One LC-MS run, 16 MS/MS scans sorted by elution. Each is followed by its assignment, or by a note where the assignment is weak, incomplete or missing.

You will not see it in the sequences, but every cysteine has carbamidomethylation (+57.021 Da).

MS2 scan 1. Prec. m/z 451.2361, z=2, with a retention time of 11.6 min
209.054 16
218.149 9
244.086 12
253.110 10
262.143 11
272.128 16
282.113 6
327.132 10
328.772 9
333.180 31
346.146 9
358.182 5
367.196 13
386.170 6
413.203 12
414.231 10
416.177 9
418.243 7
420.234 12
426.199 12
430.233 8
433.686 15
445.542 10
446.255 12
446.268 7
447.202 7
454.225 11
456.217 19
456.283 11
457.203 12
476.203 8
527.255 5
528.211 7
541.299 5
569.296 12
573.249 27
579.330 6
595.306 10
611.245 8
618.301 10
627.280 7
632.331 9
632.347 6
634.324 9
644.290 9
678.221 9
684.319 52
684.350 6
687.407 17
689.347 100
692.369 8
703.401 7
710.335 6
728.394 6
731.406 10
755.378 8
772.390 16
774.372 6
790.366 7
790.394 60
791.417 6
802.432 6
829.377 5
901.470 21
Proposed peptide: unknown
Precursor neutral mass: 900.458 Da

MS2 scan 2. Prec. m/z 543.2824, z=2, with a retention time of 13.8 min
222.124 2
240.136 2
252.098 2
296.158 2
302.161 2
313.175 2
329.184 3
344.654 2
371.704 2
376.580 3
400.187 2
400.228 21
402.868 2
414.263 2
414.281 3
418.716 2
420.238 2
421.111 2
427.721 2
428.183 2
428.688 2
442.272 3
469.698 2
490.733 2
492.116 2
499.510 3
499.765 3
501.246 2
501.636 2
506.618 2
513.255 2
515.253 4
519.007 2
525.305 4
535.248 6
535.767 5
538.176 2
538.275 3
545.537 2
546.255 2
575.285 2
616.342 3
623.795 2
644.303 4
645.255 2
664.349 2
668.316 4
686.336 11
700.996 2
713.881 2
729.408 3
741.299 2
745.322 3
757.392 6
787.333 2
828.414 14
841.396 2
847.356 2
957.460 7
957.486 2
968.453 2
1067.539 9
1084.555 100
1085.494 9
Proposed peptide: unassigned
Precursor neutral mass: 1084.550 Da

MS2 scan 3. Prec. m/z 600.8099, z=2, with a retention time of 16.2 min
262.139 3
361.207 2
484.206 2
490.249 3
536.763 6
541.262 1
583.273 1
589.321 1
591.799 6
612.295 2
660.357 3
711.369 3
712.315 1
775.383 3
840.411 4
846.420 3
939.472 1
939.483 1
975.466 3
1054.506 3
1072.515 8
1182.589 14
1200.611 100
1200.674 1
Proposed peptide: no confident match
Precursor neutral mass: 1199.605 Da

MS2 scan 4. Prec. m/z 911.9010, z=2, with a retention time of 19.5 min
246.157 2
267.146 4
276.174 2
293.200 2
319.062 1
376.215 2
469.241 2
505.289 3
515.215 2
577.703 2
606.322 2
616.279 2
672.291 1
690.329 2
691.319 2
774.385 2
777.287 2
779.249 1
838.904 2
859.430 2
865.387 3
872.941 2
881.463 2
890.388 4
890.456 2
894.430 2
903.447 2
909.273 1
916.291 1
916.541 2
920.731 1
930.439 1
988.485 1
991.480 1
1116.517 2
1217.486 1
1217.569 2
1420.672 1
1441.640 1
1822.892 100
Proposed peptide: unknown
Precursor neutral mass: 1821.787 Da

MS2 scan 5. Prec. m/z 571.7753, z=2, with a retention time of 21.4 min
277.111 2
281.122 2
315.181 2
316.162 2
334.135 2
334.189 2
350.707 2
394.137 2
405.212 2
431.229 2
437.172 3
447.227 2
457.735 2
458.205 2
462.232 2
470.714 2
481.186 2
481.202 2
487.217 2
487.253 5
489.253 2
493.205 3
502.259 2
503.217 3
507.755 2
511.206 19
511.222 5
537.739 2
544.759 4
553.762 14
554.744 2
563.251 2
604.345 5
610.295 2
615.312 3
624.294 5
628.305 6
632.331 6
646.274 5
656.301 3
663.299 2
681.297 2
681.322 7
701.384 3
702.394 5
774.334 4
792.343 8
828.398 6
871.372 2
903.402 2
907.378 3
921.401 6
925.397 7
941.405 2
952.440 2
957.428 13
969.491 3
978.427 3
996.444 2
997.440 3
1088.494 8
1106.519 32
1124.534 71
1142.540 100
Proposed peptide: unassigned
Precursor neutral mass: 1141.536 Da

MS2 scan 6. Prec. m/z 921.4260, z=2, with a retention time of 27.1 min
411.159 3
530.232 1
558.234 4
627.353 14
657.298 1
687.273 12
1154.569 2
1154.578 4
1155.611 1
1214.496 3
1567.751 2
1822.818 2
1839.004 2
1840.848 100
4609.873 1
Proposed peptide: none found
Precursor neutral mass: 1840.837 Da
Several fragments fit a peptide of similar m/z: TGDHFEPTDVDPQVQR/2 at m/z 920.93, with b5 558.234, y5 627.353, b6 687.273, y10 1154.578, b11 1214.496, y13 1567.751

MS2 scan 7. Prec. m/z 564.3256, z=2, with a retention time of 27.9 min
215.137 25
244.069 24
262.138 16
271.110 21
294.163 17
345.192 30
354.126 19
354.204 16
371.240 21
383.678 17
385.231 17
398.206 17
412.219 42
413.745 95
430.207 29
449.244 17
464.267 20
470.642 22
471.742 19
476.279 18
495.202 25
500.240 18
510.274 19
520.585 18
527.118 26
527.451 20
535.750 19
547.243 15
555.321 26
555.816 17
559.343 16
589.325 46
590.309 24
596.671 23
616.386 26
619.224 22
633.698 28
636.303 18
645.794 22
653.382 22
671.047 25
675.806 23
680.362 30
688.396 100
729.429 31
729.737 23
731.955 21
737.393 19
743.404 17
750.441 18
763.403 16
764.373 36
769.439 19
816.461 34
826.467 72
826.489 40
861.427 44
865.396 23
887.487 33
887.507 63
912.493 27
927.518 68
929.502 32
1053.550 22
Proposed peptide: unknown
Precursor neutral mass: 1126.637 Da

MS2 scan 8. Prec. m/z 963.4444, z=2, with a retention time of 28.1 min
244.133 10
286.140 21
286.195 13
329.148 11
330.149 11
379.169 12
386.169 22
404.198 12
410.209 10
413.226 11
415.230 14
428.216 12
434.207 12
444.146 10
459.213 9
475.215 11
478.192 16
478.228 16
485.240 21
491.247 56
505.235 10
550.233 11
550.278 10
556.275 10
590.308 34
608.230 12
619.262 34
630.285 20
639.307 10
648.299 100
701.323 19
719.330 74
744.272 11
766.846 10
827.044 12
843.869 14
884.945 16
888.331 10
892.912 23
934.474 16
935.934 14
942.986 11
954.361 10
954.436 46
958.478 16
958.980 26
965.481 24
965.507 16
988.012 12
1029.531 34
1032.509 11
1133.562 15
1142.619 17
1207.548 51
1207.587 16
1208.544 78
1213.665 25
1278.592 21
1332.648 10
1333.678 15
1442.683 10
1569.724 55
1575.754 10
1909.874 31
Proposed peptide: no confident match
Precursor neutral mass: 1924.874 Da

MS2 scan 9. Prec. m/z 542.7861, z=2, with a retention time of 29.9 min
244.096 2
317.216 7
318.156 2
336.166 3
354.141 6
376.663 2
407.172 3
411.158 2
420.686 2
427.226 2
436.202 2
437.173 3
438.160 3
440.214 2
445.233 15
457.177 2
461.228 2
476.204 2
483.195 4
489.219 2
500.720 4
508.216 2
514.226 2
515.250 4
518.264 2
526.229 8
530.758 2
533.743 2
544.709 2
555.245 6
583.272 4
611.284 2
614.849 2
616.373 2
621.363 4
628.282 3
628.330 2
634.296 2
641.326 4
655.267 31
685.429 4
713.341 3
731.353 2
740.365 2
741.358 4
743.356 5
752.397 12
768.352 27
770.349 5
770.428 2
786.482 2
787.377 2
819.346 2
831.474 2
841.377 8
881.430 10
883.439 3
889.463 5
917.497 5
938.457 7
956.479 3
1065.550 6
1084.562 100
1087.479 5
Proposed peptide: unidentified
Precursor neutral mass: 1083.558 Da

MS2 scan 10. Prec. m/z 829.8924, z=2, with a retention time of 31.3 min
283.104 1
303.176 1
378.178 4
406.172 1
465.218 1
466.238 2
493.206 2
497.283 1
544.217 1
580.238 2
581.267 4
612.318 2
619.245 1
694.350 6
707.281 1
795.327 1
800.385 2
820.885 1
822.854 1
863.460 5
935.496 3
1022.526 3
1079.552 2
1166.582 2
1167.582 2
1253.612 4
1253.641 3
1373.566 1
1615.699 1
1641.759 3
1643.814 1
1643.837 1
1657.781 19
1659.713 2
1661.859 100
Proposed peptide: unknown
Precursor neutral mass: 1657.770 Da

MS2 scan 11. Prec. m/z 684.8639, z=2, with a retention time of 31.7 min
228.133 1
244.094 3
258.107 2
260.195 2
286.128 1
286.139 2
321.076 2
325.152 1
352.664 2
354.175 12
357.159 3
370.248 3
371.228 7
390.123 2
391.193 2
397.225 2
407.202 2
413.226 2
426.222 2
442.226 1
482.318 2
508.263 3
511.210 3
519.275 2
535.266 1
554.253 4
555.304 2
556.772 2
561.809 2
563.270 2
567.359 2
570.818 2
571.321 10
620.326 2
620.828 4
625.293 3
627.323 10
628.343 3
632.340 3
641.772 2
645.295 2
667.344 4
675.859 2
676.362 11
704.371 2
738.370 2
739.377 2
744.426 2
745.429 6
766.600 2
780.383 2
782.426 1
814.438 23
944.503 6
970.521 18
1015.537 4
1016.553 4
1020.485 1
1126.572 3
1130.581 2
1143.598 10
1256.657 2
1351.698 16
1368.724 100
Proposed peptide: unidentified
Precursor neutral mass: 1367.713 Da

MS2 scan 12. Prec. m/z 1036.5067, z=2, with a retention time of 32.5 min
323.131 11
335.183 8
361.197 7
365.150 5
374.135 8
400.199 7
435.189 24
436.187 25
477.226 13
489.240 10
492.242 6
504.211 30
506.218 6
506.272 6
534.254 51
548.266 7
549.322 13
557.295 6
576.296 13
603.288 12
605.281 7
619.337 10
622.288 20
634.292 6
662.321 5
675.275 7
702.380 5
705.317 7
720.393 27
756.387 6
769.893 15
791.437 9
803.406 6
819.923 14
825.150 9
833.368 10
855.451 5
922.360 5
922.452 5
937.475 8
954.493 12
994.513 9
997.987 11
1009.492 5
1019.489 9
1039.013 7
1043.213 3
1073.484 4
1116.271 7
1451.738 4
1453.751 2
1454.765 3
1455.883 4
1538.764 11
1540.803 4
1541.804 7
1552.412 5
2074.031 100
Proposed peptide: unassigned
Precursor neutral mass: 2070.999 Da

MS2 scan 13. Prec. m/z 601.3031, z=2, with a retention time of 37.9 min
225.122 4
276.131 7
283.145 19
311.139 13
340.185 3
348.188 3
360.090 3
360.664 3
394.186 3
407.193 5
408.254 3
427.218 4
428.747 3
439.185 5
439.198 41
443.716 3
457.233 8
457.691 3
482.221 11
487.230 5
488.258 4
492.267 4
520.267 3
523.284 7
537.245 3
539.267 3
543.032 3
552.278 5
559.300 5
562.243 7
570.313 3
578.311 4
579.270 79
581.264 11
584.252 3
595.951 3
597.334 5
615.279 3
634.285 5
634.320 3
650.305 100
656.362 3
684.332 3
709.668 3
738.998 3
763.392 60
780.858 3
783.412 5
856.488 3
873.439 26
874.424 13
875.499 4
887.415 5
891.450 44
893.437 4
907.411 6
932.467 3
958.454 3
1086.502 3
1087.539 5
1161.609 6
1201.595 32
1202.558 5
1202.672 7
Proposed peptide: unknown
Precursor neutral mass: 1200.592 Da

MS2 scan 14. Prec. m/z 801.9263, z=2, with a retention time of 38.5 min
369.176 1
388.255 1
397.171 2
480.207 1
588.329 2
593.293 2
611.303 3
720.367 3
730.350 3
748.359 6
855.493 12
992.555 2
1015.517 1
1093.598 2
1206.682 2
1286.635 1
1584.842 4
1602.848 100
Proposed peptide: none found
Precursor neutral mass: 1601.838 Da

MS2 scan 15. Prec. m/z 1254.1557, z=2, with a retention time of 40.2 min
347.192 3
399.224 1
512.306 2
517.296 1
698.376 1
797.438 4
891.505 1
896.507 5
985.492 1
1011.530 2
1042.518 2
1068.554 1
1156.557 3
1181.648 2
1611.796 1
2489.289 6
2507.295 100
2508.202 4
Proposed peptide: unknown
Precursor neutral mass: 2506.297 Da

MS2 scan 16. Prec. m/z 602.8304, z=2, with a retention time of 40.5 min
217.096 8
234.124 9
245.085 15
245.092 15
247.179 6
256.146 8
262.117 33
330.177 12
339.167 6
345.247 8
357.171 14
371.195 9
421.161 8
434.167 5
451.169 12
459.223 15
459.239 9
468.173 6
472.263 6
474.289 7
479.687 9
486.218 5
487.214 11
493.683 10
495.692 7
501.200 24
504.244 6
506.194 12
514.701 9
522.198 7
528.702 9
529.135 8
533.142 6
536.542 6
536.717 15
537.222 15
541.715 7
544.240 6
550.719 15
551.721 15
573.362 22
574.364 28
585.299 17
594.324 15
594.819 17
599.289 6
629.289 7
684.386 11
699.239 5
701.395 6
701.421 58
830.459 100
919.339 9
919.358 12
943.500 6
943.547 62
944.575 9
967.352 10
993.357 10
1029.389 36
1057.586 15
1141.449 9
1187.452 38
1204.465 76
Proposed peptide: no peptide assigned
Precursor neutral mass: 1203.646 Da

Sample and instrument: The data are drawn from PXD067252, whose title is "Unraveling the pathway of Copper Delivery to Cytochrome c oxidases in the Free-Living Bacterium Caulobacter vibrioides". This sample is of Caulobacter vibrioides NA1000 origin. The sample: strain: NA1000; material: whole cells. Peptides were generated by digestion with trypsin. Instrument for these spectra: timsTOF Pro.